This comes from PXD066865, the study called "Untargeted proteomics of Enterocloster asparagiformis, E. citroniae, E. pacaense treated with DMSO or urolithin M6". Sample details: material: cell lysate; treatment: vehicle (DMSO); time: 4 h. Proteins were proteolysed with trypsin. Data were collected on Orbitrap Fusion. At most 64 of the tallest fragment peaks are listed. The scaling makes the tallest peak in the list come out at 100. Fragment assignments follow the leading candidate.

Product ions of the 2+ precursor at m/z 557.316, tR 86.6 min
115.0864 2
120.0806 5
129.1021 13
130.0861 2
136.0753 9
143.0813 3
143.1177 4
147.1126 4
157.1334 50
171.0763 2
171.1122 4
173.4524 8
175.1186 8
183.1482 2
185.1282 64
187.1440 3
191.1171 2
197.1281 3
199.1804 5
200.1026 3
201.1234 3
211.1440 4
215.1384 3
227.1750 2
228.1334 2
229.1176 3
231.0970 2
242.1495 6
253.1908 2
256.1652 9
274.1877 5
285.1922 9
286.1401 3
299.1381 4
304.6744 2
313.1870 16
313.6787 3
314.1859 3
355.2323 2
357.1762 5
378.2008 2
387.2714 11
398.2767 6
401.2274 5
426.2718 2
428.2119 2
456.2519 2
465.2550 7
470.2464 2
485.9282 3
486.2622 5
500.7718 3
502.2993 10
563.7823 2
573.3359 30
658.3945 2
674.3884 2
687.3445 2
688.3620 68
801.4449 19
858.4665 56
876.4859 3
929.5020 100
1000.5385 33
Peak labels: 115.0864 -> AA-CO internal, 143.0813 -> AA internal, 143.1177 -> GL-CO internal, 157.1334 -> a2, 171.1122 -> GL internal, 175.1186 -> y1, 185.1282 -> b2, 200.1026 -> AAG internal, 201.1234 -> LD-CO internal, 229.1176 -> LD internal, 242.1495 -> AGL internal, 256.1652 -> b3, 274.1877 -> y2, 285.1922 -> a4, 286.1401 -> GLD internal, 313.1870 -> b4, 357.1762 -> AGLD internal, 387.2714 -> y3, 398.2767 -> a5, 401.2274 -> y7++, 426.2718 -> b5, 456.2519 -> y9-H2O++, 465.2550 -> y9++, 500.7718 -> y10++, 502.2993 -> y4, 573.3359 -> y5, 688.3620 -> y6, 801.4449 -> y7, 858.4665 -> y8, 929.5020 -> y9, 1000.5385 -> y10
Best match: IAAGLDADLVR
Conf.: 0.99
Alternatives: none in contention
Mods: none | Elemental formula: C48H84N14O16 | Matched intensity: 83% | Source protein: N-acetylglucosamine-6-phosphate deacetylase (nagA, C0D3R8) | Location: 351-361 | Organism: [Clostridium] asparagiforme | Observed mass: 1112.617 Da